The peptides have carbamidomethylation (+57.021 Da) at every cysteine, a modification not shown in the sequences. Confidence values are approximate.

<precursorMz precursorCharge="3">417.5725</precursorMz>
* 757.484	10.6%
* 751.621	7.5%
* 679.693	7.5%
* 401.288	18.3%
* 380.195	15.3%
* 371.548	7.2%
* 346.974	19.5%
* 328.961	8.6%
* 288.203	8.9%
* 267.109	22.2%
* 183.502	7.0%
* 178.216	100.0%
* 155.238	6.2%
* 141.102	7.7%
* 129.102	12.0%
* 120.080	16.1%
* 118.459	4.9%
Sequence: [Acetyl]-SHLPMK[GG]LLR
Confidence: 99%
Modified residues: acetylation on the N-terminus and a diglycine remnant of ubiquitin on K6 | Molecular formula: C55H95N17O14S | Calculated mass: 1249.6965 Da | Cleavages seen: 4 of 8 | Protein match: ATP-dependent RNA helicase DDX18 (DDX18, Q9NVP1) | Species: Homo sapiens | Observed mass: 1249.696 Da | Stretches of unproven order: S1-H2, P4-K6, L8-R9
Peak annotations: 288.203 -> y2; 401.288 -> y3; 267.109 -> b2; 380.195 -> b3

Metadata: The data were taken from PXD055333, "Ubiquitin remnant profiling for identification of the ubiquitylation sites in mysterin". Sampled organism(s): Homo sapiens. Sample details: strain: HEK293T; material: cells; genotype: mysterin RING finger and RZ finger mutant (H4014N/H4509A) overexpression; extract: K-ε-GG ubiquitin remnant peptide enrichment. Peptides were produced with trypsin as the protease. The measurements used Orbitrap Fusion Lumos as the mass spectrometer and HCD for fragmentation.